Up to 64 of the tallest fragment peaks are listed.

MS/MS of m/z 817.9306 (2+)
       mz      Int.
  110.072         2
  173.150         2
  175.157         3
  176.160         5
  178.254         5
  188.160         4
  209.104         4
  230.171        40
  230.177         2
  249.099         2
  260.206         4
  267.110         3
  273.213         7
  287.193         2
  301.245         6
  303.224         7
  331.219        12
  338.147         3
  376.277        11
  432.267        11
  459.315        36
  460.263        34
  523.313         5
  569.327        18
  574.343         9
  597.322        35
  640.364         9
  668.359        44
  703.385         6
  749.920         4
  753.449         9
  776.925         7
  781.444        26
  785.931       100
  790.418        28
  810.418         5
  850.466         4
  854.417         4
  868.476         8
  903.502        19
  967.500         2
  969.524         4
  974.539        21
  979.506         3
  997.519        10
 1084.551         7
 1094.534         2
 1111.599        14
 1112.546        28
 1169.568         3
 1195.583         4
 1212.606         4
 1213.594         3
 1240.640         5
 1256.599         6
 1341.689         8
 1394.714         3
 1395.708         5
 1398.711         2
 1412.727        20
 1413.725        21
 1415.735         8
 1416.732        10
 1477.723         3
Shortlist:
* (+229.16)-TEHAISEDM(+15.99)K(+229.16) (0.99)
Modified residues: a TMT 6/10/11-plex tag on the N-terminus, oxidation on M9 and a TMT 6/10/11-plex tag on K10; Mass error: +4.8 ppm; Intensity explained: 78%; Cleavages seen: 9 of 9; From protein: CTP synthase (pyrG, Q24MK9); Neutral mass: 1633.847 Da
Fragment annotation: y(1) (376.277), y(2) (523.313), y(5) (854.417), y(6) (967.500), b(1) (331.219), b(2) (460.263), b(3) (597.322), b(4) (668.359), b(5) (781.444), b(6) (868.476), b(7) (997.519), b(8) (1112.546), y(2)-CH4SO (459.315), y(3)-CH4SO (574.343), y(4)-CH4SO (703.385), y(5)-CH4SO (790.418), y(6)-CH4SO (903.502), y(7)-CH4SO (974.539), y(8)-CH4SO (1111.599), y(9)-CH4SO (1240.640), b(6)-H2O (850.466), b(7)-H2O (979.506), b(8)-H2O (1094.534), b(9)-CH4SO (1195.583), a(1) (303.224), a(2) (432.267), a(3) (569.327), a(4) (640.364), a(5) (753.449), a(7) (969.524), a(8) (1084.551), precursor-CH4SO^2+ (785.931), int. EHA (338.147), imm(H) (110.072), cleaved tag (230.171)

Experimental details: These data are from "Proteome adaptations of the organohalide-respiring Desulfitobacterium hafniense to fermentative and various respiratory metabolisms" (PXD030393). Sample origin: Desulfitobacterium hafniense DCB-2. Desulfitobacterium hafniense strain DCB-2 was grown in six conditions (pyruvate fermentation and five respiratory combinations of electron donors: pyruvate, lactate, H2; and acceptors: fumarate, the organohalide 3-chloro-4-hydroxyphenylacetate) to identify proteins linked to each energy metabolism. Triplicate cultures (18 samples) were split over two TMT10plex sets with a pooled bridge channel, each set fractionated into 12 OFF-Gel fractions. Experimental condition: strain: DCB-2; material: cells; extract: OFF-Gel peptide fraction; fraction: 02. Digestion: trypsin. Mass spectrometer Orbitrap Fusion Lumos, fragmentation HCD.